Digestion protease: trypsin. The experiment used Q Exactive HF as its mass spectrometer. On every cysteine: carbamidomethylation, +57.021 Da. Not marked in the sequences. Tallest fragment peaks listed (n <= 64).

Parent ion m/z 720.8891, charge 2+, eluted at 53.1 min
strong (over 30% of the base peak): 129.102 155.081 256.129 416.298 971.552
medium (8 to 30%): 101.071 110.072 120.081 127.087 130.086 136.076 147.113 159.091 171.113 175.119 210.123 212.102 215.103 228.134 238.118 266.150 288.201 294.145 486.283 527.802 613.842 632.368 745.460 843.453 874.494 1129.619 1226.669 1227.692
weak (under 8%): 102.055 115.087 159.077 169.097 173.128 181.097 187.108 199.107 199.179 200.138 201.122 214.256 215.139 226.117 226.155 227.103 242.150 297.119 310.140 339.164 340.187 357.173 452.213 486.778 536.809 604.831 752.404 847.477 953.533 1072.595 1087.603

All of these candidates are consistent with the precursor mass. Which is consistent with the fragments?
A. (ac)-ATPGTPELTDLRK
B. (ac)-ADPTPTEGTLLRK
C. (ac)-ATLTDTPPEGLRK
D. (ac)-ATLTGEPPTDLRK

Selected: A, (ac)-ATPGTPELTDLRK. b and y ions that find a matching peak: 13 for A, 2 for B, 5 for C and 6 for D.

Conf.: 99%
Identified fragments: immonium E 102.055, int. PG-CO 127.087, y1-H2O 129.102, y1-NH3 130.086, y1 147.113, int. PG 155.081, int. GT 159.077, int. TP-CO 171.113, int. TP-H2O 181.097, a2 187.108, int. TP 199.107, b2 215.103, int. LT 215.139, int. PE 227.103, int. TPG-H2O 238.118, int. TPG 256.129, b3-H2O 294.145, int. PEL 340.187, y3 416.298, b5-H2O 452.213, y8(2+) 486.283, y9-H2O(2+) 527.802, y9(2+) 536.809, y11-H2O(2+) 604.831, y11(2+) 613.842, y5 632.368, y6 745.460, y7 874.494, y8-H2O 953.533, y8 971.552, y9 1072.595, y10 1129.619, y11 1226.669